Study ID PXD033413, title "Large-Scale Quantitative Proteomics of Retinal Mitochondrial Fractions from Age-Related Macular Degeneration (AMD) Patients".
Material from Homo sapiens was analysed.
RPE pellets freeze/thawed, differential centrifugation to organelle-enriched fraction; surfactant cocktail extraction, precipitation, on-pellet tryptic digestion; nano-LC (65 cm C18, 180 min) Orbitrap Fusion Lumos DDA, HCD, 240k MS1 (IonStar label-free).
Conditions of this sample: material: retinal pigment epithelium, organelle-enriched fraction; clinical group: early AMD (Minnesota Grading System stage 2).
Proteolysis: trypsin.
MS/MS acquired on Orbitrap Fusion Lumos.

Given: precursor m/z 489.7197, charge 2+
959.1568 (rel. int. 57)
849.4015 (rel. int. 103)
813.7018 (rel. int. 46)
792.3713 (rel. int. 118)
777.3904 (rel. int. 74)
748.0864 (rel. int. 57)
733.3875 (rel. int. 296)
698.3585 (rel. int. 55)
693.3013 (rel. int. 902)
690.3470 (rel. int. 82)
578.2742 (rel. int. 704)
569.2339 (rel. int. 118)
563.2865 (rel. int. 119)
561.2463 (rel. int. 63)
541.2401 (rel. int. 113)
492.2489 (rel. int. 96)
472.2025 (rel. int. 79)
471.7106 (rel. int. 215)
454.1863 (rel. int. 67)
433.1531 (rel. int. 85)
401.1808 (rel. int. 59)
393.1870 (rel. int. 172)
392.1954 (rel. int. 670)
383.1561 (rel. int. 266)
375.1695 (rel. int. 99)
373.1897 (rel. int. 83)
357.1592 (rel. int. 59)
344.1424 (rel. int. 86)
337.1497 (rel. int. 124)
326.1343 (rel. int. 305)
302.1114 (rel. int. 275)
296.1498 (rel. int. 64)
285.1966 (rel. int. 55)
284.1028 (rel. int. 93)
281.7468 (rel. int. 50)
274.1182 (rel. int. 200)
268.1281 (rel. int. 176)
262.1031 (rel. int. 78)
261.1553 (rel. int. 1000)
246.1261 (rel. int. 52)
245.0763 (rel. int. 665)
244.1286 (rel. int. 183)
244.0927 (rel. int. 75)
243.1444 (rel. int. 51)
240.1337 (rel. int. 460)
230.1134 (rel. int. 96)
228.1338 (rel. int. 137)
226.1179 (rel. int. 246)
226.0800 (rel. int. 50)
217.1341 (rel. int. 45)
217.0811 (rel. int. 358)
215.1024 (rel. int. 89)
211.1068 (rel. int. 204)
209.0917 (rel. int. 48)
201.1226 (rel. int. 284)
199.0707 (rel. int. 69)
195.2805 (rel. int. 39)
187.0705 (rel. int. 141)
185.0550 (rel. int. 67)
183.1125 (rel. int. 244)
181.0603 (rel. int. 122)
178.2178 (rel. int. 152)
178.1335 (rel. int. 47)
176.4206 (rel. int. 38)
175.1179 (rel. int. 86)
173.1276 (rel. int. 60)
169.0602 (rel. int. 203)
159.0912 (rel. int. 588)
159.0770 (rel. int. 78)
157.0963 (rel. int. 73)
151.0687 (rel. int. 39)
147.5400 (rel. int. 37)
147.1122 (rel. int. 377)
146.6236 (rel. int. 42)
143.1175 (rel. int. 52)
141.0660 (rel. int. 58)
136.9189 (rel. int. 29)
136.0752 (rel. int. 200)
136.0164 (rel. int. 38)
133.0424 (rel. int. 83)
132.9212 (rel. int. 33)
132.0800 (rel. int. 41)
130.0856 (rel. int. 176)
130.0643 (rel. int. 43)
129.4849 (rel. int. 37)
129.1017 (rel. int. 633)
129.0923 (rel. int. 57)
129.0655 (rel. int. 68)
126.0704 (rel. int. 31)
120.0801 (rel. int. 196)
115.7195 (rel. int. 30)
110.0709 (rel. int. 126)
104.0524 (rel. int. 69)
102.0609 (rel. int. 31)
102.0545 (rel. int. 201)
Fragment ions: 147.1122 -> y1 +K, 261.1553 -> y2 +N, 392.1954 -> y3 +M, 578.2742 -> y4 +W, 693.3013 -> y5 +D, 792.3713 -> y6 +V, 187.0705 -> b2 +EG, 129.1017 -> y1-H2O, 130.0856 -> y1-NH3, 243.1444 -> y2-H2O, 244.1286 -> y2-NH3, 375.1695 -> y3-NH3, 561.2463 -> y4-NH3, 169.0602 -> b2-H2O, 268.1281 -> b3-H2O, 383.1561 -> b4-H2O, 569.2339 -> b5-H2O, 102.0545 -> a1, 159.0770 -> a2, 157.0963 -> GV internal, 215.1024 -> VD internal, 274.1182 -> DW-CO internal, 302.1114 -> DW internal, 401.1808 -> VDW internal, 433.1531 -> DWM internal, 104.0524 -> immonium M, 159.0912 -> immonium W
Possible sequences:
#1 EGVDWMNK (confidence 99%)
Mods: none
Mass error: -2.9 ppm
Bonds covered: 6 of 7
Order taken from the database: E1-G2